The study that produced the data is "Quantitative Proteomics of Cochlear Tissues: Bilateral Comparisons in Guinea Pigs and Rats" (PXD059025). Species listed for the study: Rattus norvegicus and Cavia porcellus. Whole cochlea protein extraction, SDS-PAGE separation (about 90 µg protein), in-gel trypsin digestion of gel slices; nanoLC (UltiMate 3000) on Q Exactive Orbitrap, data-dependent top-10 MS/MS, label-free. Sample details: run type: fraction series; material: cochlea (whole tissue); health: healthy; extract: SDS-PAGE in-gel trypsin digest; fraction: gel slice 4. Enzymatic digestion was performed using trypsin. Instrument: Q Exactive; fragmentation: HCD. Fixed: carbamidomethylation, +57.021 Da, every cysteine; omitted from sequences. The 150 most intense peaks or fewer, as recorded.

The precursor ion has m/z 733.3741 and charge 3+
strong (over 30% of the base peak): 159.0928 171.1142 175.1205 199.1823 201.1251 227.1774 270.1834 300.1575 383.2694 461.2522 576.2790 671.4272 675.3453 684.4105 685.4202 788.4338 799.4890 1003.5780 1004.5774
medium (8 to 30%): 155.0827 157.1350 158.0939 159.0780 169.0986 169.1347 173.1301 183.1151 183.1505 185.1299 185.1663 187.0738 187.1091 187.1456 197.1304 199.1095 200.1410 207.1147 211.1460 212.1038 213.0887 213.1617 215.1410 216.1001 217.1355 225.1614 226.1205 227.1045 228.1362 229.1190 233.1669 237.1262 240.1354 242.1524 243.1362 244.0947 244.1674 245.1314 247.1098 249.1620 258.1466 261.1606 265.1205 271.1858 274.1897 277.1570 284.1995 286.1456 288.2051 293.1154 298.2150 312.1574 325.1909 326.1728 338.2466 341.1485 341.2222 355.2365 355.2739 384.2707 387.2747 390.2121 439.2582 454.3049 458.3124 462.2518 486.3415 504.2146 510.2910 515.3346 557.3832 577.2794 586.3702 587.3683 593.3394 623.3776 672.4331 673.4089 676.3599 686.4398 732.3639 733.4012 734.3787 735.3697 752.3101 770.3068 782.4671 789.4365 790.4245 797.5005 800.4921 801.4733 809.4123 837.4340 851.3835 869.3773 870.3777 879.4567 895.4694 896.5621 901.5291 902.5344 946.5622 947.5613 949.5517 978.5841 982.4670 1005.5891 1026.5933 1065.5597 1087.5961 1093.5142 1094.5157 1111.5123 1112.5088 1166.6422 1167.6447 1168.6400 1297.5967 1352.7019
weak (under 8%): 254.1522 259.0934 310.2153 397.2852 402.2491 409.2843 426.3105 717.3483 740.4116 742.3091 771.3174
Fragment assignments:
y1 175.12
y4 390.21
y5 461.25
y6 576.28
y7 675.35
y8 788.43
y9 901.53
y10 1087.60
b4^2 247.11
b6 770.31
b7 869.38
b8 982.47
b9 1111.51
b10 1297.60
y1-NH3 158.09
b6-H2O 752.31
b7-H2O 851.38
b9-H2O 1093.51
internal ASG 216.10
internal PEN 341.15
internal PENY 504.21
imm W 159.09
y5 iso1 462.25
y6 iso1 577.28
y8 iso1 789.44
b7 iso1 870.38
y9 iso1 902.53
b9-H2O iso1 1094.52
b9 iso1 1112.51
Top candidate: EHPENYVLEWLLVDASGAR (prob. 99%)
Modified residues: none
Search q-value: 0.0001
Source protein: Basal cell adhesion molecule (Bcam, Q9ESS6)
Measured neutral mass: 2197.100 Da
Further peaks fit a co-eluting peptide: LGEYGFQNAVLVR [z=2] - b2 171.11, y2 274.19, b3 300.16, y3 387.27, y4 486.34, y5 557.38, y6 671.43, y7 799.49, y9 1003.58, y10 1166.64, y12 1352.70